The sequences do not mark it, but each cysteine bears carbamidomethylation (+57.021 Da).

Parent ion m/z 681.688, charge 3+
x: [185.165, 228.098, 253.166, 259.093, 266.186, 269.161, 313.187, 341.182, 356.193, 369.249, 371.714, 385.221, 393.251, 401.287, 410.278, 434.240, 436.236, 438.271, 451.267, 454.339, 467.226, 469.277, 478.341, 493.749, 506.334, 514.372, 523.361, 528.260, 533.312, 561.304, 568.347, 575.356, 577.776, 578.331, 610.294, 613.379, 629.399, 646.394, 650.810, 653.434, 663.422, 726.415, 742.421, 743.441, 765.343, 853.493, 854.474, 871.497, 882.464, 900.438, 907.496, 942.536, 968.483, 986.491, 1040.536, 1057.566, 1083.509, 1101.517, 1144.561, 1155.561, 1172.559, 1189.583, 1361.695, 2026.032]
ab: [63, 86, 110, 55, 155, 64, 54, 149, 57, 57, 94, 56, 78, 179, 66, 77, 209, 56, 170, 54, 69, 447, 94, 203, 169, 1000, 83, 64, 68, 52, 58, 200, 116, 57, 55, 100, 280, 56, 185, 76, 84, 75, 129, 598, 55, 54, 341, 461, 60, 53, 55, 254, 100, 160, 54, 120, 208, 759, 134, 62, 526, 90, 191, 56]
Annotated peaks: 514.372 y4, 1101.517 b9, 743.441 y6, 1172.559 b10, 871.497 y7, 854.474 y7-NH3, 629.399 y5, 942.536 y8, 436.236 b7²⁺, 1083.509 b9-H2O, 493.749 b8²⁺, 650.810 b11²⁺, 401.287 y3, 986.491 b8, 1144.561 a10, 742.421 b6, 1057.566 y9, 577.776 b10-H2O²⁺, 968.483 b8-H2O, 613.379 b5, 371.714 b6²⁺, 726.415 y6-NH3, 1155.561 y10-NH3, 385.221 int(DIR), 765.343 b13²⁺, 259.093 int(EE), 1040.536 y9-NH3, 853.493 y7-H2O
Call: KRKAEEEDDAQNDIRLL [99%]
Molecular formula: C84H143N27O32
Theoretical neutral mass: 2042.0392 Da
Share of listed intensity explained: 66%
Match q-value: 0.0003

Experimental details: Taxon: Caenorhabditis elegans. Recorded for this sample: strain: syp-4::ha(ie29); gfp::cosa-1(meIs8); genotype: HA-tagged SYP-4, GFP-tagged COSA-1; material: meiotic nuclei from germline; time: young adult (48 hours after L1); medium: peptone-enriched nematode growth medium with E. coli OP50; treatment: bait: anti-HA antibody (SYP-4::HA); extract: anti-HA immunoprecipitation, in-gel digestion. Digestion protease: chymotrypsin.